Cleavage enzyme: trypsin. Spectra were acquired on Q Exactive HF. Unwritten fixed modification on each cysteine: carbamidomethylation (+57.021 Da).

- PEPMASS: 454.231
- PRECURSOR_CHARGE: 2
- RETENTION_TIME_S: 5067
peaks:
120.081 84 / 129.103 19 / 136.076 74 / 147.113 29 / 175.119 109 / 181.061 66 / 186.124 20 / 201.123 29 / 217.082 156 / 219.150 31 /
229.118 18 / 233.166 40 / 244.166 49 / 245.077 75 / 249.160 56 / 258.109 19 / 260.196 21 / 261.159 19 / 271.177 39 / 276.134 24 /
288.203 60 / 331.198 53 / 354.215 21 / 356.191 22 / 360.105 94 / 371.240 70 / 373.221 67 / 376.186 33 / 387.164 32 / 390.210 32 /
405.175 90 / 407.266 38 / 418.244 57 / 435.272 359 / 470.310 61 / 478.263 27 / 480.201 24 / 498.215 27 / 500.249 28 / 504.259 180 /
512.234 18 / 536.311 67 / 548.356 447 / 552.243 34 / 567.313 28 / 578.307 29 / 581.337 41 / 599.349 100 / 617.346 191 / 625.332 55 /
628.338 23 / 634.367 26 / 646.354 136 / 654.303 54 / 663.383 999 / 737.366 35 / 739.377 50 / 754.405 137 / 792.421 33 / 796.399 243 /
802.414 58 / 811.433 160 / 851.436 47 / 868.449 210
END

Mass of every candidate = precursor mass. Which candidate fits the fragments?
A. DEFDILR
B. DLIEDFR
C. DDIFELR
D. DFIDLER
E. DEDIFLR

E
Matched b and y ions by option: 5 for A, 3 for B, 3 for C, 3 for D and 8 for E.

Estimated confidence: 0.99
Identified fragments: {"y5": 663.383, "y4": 548.356, "y3": 435.272, "a2": 217.082, "y5-NH3": 646.354, "y1": 175.119, "b3": 360.105, "imm F": 120.081, "b2": 245.077, "y2": 288.203, "y3-NH3": 418.244, "int. IF-CO": 233.166, "y2-NH3": 271.177, "int. DIF": 376.186, "y6": 792.421, "int. DI-CO": 201.123, "int. IF": 261.159, "int. DI": 229.118}
Probably mixed in: YINVNHLMPTR/3 at m/z 453.24, with y3 373.221, y4 504.259, y5 617.346, y6 754.405, y7 868.449